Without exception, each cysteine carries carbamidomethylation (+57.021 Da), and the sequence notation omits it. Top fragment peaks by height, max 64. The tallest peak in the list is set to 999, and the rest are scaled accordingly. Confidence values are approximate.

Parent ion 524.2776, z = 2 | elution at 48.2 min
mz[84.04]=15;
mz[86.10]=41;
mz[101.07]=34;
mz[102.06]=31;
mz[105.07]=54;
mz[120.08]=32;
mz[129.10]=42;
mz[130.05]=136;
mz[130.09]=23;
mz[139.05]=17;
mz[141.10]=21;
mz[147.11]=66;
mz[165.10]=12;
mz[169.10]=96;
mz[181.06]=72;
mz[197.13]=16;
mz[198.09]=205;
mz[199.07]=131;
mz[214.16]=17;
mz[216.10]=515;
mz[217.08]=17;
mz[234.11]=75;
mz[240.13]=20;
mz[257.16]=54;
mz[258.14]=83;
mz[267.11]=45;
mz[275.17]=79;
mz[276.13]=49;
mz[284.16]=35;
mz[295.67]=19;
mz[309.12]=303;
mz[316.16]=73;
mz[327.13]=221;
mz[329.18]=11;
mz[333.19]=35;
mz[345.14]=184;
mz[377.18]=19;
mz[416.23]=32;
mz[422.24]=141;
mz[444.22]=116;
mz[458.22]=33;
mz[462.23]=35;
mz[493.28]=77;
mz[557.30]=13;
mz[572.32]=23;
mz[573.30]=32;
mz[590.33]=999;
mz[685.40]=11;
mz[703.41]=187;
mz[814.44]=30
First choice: (+42.01)-SSQIPAFQK
Certainty: confident
Lower-ranked matches: -
Elemental formula: C47H74N12O15
Precursor mass error: +0.9 ppm
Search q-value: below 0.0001
Source protein: 20beta-hydroxysteroid dehydrogenase (SMACR_07804, A0A8S8ZKZ8)
Neutral mass: 1046.541 Da
Fragment assignments: 84.04 -> imm. Q-NH3 | 86.10 -> imm. L/I | 101.07 -> imm. Q | 102.06 -> a_1 | 120.08 -> imm. F | 129.10 -> y_1-H2O | 130.05 -> b_1 | 130.09 -> y_1-NH3 | 141.10 -> int(PA-CO) | 147.11 -> y_1 | 169.10 -> int(PA) | 198.09 -> int(SQ-H2O) | 199.07 -> b_2-H2O | 216.10 -> int(SQ) | 217.08 -> b_2 | 257.16 -> y_2-H2O | 258.14 -> y_2-NH3 | 275.17 -> y_2 | 276.13 -> int(FQ) | 295.67 -> y_5^2 | 316.16 -> int(PAF) | 327.13 -> b_3-H2O | 329.18 -> int(SQI) | 345.14 -> b_3 | 422.24 -> y_3 | 444.22 -> int(PAFQ) | 458.22 -> b_4 | 493.28 -> y_4 | 573.30 -> y_5-NH3 | 590.33 -> y_5 | 703.41 -> y_6 | 814.44 -> y_7-NH3

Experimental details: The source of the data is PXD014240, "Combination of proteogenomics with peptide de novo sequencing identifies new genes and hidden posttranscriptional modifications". The sample comes from Sordaria macrospora. Conditions of this sample: strain: R19027 (wild type); genotype: wild type; genome: PRJNA391581; material: mycelium; time: 7 days; medium: BMM liquid medium; method: trypsin digestion, pH 8. For digestion, trypsin was used.